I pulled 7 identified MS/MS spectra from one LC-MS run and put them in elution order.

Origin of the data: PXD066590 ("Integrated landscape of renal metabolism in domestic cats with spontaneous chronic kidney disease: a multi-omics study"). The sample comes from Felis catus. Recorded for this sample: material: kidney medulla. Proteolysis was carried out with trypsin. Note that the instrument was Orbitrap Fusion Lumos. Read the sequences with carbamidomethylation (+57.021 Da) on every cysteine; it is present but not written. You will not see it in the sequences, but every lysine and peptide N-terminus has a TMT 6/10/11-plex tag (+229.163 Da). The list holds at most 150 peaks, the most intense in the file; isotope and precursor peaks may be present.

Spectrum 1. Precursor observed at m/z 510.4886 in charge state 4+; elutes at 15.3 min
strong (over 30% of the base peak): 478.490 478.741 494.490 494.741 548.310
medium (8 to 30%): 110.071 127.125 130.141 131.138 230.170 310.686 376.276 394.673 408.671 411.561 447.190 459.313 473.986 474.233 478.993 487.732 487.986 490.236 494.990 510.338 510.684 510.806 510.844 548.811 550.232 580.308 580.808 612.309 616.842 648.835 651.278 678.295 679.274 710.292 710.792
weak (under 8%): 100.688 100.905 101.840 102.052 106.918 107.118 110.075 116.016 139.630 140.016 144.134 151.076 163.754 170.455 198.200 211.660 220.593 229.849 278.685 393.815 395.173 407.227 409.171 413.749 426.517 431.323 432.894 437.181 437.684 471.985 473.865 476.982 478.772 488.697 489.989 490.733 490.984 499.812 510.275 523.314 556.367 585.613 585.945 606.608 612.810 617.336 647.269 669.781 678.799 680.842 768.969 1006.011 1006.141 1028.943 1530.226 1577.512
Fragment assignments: 494.490 = parent-CH4SO++++, 494.741 = parent-CH4SO++++ isotope, 580.308 = y_8-CH4SO++, 679.274 = b_3, 494.990 = parent-CH4SO++++ 2nd isotope, 131.138 = reporter, 110.071 = H immonium, 376.276 = y_1, 310.686 = y_3++, 408.671 = b_4++, 127.125 = reporter, 612.309 = y_8++, 550.232 = b_2, 580.808 = y_8-CH4SO++ isotope, 710.792 = b_9++ isotope, 459.313 = y_2-CH4SO, 710.292 = b_9++, 230.170 = cleaved tag, 130.141 = reporter, 651.278 = a_3, 648.835 = y_9-CH4SO++, 437.181 = b_5++, 278.685 = y_3-CH4SO++, 473.865 = b_9+++, 523.314 = y_2, 612.810 = y_8++ isotope, 556.367 = y_3-CH4SO, 409.171 = b_4++ isotope, 680.842 = y_9++, 437.684 = b_5++ isotope
Peptide call: CCEHGM(+15.99)RENPM(+15.99)K (99%)

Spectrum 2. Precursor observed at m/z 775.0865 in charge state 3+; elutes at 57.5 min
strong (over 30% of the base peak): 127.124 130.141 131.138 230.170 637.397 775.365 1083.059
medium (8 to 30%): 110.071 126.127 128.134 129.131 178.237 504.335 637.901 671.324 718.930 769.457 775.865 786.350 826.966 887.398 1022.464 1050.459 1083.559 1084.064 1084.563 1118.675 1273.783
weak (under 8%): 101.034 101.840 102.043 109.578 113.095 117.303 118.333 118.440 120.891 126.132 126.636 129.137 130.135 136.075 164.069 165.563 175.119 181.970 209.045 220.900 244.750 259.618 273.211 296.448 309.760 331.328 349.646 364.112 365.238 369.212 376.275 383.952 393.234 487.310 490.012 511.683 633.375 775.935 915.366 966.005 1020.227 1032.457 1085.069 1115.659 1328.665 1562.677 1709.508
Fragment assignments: 131.138 = reporter, 127.124 = reporter, 130.141 = reporter, 230.170 = cleaved tag, 637.397 = y_7++, 786.350 = b_4, 126.127 = reporter, 671.324 = b_3, 1050.459 = b_6, 128.134 = reporter, 769.457 = y_9++, 826.966 = y_10++, 887.398 = b_5, 504.335 = y_2, 637.901 = y_7++ isotope, 1022.464 = a_6, 129.131 = reporter, 1273.783 = y_7, 718.930 = y_8++, 966.005 = y_12++, 1032.457 = b_6-H2O, 633.375 = y_3, 365.238 = a_1, 376.275 = y_1, 393.234 = b_1, 130.135 = reporter, 136.075 = Y immonium, 487.310 = y_2-NH3, 126.132 = reporter, 129.137 = reporter
Peptide call: YYDDTYPSVKEQK (99%)

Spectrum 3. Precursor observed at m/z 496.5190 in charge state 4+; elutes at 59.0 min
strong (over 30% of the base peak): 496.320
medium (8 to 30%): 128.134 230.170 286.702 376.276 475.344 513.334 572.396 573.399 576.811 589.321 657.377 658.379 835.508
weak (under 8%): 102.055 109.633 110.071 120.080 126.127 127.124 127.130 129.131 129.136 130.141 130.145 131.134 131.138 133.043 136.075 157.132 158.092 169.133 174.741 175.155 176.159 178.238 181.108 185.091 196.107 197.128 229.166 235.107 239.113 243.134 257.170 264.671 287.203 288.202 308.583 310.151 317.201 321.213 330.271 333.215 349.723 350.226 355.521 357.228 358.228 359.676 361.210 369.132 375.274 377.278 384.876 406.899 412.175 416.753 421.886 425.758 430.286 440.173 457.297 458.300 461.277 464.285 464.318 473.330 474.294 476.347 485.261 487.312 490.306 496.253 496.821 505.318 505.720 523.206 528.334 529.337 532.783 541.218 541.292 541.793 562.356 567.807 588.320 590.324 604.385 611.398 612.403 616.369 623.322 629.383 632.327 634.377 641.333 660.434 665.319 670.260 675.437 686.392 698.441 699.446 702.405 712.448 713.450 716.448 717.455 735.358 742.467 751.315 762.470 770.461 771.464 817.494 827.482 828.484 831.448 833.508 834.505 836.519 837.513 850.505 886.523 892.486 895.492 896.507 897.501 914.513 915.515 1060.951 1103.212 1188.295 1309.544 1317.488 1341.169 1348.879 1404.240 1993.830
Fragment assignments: 589.321 = b_3, 376.276 = y_1, 128.134 = reporter, 576.811 = y_8++, 513.334 = y_2, 230.170 = cleaved tag, 702.405 = b_4, 131.138 = reporter, 126.127 = reporter, 612.403 = y_3, 377.278 = y_1 isotope, 110.071 = H immonium, 713.450 = y_4, 541.292 = y_7++, 425.758 = y_5++, 632.327 = y_9-H2O++, 641.333 = y_9++, 102.055 = E immonium, 831.448 = b_5, 129.131 = reporter, 361.210 = b_1, 130.141 = reporter, 474.294 = b_2, 461.277 = y_6++, 416.753 = y_5-H2O++, 127.124 = reporter, 257.170 = y_2++, 850.505 = y_5, 590.324 = b_3 isotope, 567.807 = y_8-H2O++, 333.215 = a_1, 440.173 = internal ACAH, 384.876 = y_8+++, 369.132 = internal CAH, 541.793 = y_7++ isotope, 310.151 = internal AHT, 129.136 = reporter, 357.228 = y_4++, 243.134 = internal IE, 532.783 = y_7-NH3++, 239.113 = internal HT, 130.145 = reporter, 127.130 = reporter, 131.134 = reporter, 133.043 = C(cam) immonium
Peptide call: MIDIEACAHTVHK (99%)

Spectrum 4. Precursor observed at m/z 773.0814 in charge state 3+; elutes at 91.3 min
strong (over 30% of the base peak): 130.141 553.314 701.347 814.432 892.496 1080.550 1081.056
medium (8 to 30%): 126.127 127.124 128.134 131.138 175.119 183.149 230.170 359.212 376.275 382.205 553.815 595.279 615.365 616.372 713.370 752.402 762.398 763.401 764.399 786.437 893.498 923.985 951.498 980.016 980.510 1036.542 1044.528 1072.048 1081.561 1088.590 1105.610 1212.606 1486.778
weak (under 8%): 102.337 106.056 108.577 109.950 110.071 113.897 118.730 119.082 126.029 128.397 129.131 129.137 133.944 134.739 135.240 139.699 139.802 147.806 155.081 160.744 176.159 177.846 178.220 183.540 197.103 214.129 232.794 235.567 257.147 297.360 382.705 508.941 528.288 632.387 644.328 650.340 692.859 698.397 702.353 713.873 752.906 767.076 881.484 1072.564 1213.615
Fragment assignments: 553.314 = y_12++, 892.496 = y_10, 130.141 = reporter, 814.432 = b_6, 701.347 = b_5, 230.170 = cleaved tag, 128.134 = reporter, 1212.606 = b_10, 980.016 = y_21++, 553.815 = y_12++ isotope, 713.370 = b_12++, 131.138 = reporter, 980.510 = y_21++ isotope, 951.498 = y_20++, 893.498 = y_10 isotope, 786.437 = a_6, 752.402 = y_16++, 126.127 = reporter, 127.124 = reporter, 359.212 = b_1, 1486.778 = y_16-NH3, 175.119 = y_1, 1088.590 = y_12-NH3, 1105.610 = y_12, 923.985 = b_17++, 1036.542 = b_20++, 767.076 = parent-H2O+++, 1213.615 = b_10 isotope, 528.288 = y_6, 214.129 = internal GR, 702.353 = b_5 isotope, 713.873 = b_12++ isotope, 752.906 = y_16++ isotope, 644.328 = b_4, 129.131 = reporter, 155.081 = internal GP, 129.137 = reporter
Peptide call: EGPMGLP(+15.99)GIDGRPGPIGPAGAR (99%)

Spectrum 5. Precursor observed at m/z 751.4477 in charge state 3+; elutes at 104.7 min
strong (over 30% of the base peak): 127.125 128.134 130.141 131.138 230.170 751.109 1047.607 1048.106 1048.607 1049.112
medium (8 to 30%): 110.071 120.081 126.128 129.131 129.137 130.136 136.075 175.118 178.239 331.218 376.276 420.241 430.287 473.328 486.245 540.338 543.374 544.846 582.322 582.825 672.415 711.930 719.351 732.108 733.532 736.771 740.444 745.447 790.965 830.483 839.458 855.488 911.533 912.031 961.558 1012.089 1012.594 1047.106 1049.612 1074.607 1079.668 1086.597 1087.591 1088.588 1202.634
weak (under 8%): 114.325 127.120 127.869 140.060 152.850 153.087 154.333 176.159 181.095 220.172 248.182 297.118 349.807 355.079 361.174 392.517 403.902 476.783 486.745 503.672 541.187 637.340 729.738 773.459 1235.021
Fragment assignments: 127.125 = reporter, 131.138 = reporter, 130.141 = reporter, 230.170 = cleaved tag, 128.134 = reporter, 830.483 = b_6, 672.415 = b_4, 1079.668 = y_5, 430.287 = b_2, 376.276 = y_1, 790.965 = y_10++, 745.447 = parent-H2O+++, 540.338 = y_5++, 912.031 = y_12++, 711.930 = y_8++, 331.218 = b_1, 1074.607 = b_8, 855.488 = y_11++, 129.131 = reporter, 126.128 = reporter, 740.444 = y_9++, 543.374 = b_3, 120.081 = F immonium, 129.137 = reporter, 961.558 = y_13++, 733.532 = y_2, 130.136 = reporter, 773.459 = b_5, 127.120 = reporter
Peptide call: TVLETGPFVSCVKK (99%)

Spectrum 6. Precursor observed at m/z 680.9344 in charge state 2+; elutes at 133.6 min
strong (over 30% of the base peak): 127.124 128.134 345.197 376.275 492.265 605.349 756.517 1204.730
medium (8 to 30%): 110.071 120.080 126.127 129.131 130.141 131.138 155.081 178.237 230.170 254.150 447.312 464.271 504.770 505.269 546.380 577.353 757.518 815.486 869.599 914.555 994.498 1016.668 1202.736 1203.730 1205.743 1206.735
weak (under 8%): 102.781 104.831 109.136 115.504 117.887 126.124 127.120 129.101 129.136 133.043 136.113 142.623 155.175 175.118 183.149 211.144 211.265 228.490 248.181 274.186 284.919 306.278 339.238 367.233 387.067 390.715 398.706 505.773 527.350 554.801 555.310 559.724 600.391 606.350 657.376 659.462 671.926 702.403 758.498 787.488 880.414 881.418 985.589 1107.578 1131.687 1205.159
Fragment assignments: 756.517 = y_5, 128.134 = reporter, 605.349 = b_3, 492.265 = b_2, 345.197 = b_1, 127.124 = reporter, 376.275 = y_1, 126.127 = reporter, 230.170 = cleaved tag, 577.353 = a_3, 131.138 = reporter, 447.312 = y_2, 129.131 = reporter, 815.486 = b_5, 464.271 = a_2, 546.380 = y_3, 869.599 = y_6, 120.080 = F immonium, 1016.668 = y_7, 914.555 = b_6, 130.141 = reporter, 757.518 = y_5 isotope, 787.488 = a_5, 671.926 = parent-H2O++, 702.403 = b_4, 985.589 = b_7, 211.144 = internal LP, 183.149 = internal LP-CO, 659.462 = y_4, 606.350 = b_3 isotope, 127.120 = reporter, 129.136 = reporter, 126.124 = reporter
Peptide call: DFLPLVAK (99%)

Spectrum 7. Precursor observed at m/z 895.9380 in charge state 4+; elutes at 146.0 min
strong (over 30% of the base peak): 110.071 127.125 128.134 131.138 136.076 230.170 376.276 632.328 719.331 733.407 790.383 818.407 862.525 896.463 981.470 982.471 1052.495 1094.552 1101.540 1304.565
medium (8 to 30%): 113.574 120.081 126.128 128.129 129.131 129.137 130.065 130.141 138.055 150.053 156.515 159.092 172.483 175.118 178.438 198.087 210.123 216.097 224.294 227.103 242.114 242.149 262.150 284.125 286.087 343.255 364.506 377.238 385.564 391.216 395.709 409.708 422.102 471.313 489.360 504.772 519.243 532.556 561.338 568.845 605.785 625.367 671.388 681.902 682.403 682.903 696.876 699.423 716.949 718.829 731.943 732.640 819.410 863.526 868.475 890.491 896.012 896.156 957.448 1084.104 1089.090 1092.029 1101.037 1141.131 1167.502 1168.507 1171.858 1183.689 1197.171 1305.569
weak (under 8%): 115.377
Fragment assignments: 981.470 = b_5, 128.134 = reporter, 818.407 = b_4, 632.328 = b_3, 136.076 = Y immonium, 230.170 = cleaved tag, 982.471 = b_5 isotope, 110.071 = H immonium, 1304.565 = y_10, 1101.540 = y_19++ isotope, 1094.552 = b_6, 131.138 = reporter, 790.383 = y_6, 127.125 = reporter, 519.243 = b_2, 1101.037 = y_19++, 126.128 = reporter, 819.410 = b_4 isotope, 129.131 = reporter, 159.092 = W immonium, 1305.569 = y_10 isotope, 130.141 = reporter, 120.081 = F immonium, 175.118 = y_1, 1092.029 = y_19-H2O++, 242.114 = internal PGS, 1168.507 = y_9 isotope, 1167.502 = y_9, 262.150 = y_2, 128.129 = reporter, 129.137 = reporter
Peptide call: ECIWYINTAPGSSIQLTIHDFDVEYHSR (90%)